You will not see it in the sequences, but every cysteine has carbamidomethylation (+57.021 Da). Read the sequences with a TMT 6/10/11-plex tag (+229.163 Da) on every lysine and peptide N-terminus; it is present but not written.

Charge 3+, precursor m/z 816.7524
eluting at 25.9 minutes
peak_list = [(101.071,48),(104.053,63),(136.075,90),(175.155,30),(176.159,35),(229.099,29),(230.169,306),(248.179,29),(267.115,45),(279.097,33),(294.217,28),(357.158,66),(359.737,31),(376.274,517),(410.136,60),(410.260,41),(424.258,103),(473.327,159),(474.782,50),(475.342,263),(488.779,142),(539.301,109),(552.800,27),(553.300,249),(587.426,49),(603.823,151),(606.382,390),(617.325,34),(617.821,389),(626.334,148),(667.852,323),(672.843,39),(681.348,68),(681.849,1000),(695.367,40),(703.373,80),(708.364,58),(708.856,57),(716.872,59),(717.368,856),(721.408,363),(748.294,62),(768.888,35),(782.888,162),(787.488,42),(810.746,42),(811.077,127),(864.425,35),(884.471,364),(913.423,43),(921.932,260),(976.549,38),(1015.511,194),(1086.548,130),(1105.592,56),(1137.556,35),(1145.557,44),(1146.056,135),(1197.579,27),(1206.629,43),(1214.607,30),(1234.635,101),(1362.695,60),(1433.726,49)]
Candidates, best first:
#1 KMEEEEQAMYDMVK: firm
Chemical formula: C97[13C]12H177N20[15N]3O33S3
Mass error: -0.0 ppm
Intensity explained: 78%
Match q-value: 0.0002
Protein match: LEM domain-containing protein 2 (LEMD2, A0A8V1AFN1)
Position in protein: 615-628
Protein's organism: Gallus gallus
What each peak is:
| m/z | ion |
|---|---|
| 376.274 | y1 |
| 475.342 | y2 |
| 606.382 | y3 |
| 721.408 | y4 |
| 884.471 | y5 |
| 1015.511 | y6 |
| 1086.548 | y7 |
| 1214.607 | y8 |
| 587.426 | b1 |
| 294.217 | b1++ |
| 359.737 | b2++ |
| 424.258 | b3++ |
| 976.549 | b4 |
| 488.779 | b4++ |
| 1105.592 | b5 |
| 553.300 | b5++ |
| 1234.635 | b6 |
| 617.821 | b6++ |
| 1362.695 | b7 |
| 681.849 | b7++ |
| 1433.726 | b8 |
| 717.368 | b8++ |
| 782.888 | b9++ |
| 864.425 | b10++ |
| 921.932 | b11++ |
| 1197.579 | y8-NH3 |
| 672.843 | b7-H2O++ |
| 708.364 | b8-H2O++ |
| 708.856 | b8-NH3++ |
| 913.423 | b11-NH3++ |
| 810.746 | parent-H2O+++ |
| 811.077 | parent-NH3+++ |
| 279.097 | int YD |
| 410.136 | int MYD |
| 101.071 | imm Q |
| 104.053 | imm M |
| 136.075 | imm Y |
| 230.169 | whole tag |

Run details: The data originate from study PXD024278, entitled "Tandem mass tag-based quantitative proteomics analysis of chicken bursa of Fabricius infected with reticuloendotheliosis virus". The sample originates from Gallus gallus. Protein digestion was performed with trypsin. Acquired on Q Exactive Plus with HCD.